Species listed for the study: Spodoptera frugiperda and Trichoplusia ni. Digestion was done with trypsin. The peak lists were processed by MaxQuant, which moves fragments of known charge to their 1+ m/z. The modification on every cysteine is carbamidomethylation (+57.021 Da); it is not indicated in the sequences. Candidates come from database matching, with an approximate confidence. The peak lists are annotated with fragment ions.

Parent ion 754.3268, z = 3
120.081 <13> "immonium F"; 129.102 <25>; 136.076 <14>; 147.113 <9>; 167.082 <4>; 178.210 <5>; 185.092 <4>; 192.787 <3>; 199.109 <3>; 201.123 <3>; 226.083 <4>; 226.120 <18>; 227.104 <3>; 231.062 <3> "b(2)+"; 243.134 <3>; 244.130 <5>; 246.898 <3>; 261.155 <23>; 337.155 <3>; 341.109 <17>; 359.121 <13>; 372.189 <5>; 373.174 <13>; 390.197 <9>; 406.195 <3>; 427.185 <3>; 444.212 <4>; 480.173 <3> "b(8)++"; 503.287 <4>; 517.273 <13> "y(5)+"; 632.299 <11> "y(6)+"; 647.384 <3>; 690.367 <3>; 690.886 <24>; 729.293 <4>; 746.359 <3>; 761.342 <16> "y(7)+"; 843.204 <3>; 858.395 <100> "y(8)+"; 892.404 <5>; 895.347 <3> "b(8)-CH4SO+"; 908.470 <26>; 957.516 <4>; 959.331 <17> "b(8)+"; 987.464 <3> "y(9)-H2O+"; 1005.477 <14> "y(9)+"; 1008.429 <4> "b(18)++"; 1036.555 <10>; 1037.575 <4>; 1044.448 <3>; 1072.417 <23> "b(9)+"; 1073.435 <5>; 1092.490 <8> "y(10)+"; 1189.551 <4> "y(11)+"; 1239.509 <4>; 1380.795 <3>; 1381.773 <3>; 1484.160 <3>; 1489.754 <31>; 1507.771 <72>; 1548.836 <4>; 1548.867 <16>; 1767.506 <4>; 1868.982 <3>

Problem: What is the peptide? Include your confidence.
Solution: DDIESHM[+15.9949]DLPSFPEDAEAAR (prob. 0.99)

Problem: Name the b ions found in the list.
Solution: b2, b8, b9 and b18.

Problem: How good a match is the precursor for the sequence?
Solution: The calculated m/z equals 754.3269; accordingly, the error equals -0.2 ppm.

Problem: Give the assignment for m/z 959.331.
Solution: At m/z 959.331 the ion is b(8)+, which denotes the first 8 residues (DDIESHMD), charge 1+.

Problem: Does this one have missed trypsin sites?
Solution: It has none.